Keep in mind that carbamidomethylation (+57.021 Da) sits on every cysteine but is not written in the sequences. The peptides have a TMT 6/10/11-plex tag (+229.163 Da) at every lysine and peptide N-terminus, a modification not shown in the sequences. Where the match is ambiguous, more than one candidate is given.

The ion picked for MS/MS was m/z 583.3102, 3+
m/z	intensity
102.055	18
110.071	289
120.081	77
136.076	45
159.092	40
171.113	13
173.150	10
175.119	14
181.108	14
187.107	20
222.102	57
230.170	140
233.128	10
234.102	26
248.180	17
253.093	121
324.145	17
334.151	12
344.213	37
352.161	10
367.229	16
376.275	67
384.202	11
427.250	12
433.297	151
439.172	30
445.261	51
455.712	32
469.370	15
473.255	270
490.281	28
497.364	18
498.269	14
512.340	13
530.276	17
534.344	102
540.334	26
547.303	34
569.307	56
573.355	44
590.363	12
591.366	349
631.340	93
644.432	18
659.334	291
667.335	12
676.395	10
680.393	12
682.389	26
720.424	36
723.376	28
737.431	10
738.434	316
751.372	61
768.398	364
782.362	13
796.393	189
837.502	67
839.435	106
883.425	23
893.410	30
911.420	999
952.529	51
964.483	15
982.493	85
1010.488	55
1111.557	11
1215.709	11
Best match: NEWHDVFGTGK
Confidence in the match: 99%
Modified residues: only the fixed ones
Calculated monoisotopic mass: 1746.9095 Da
Precursor error: -0.4 ppm
Bond coverage: 10 of 10
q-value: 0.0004
Measured neutral mass: 1746.909 Da
Order taken from the database: none
Matched peaks: immonium E = 102.055 | immonium H = 110.071 | immonium F = 120.081 | immonium W = 159.092 | intact tag = 230.170 | internal-HD = 253.093 | internal-WH = 324.145 | b1 = 344.213 | internal-HDV = 352.161 | y1 = 376.275 | y2 = 433.297 | internal-WHD = 439.172 | a2 = 445.261 | b2 = 473.255 | y3 = 534.344 | y4-H2O = 573.355 | y4 = 591.366 | a3 = 631.340 | b3 = 659.334 | y5-H2O = 720.424 | y5 = 738.434 | a4 = 768.398 | b4 = 796.393 | y6 = 837.502 | a5 = 883.425 | b5-H2O = 893.410 | b5 = 911.420 | y7 = 952.529 | a6 = 982.493 | b6 = 1010.488

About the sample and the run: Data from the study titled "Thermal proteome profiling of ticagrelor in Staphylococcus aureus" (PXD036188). Taxon: Staphylococcus aureus. Conditions of this sample: tmt mix: ticagrelor doses and temperatures (2D thermal proteome profiling). The digesting enzyme was trypsin. Instrument used: Q Exactive.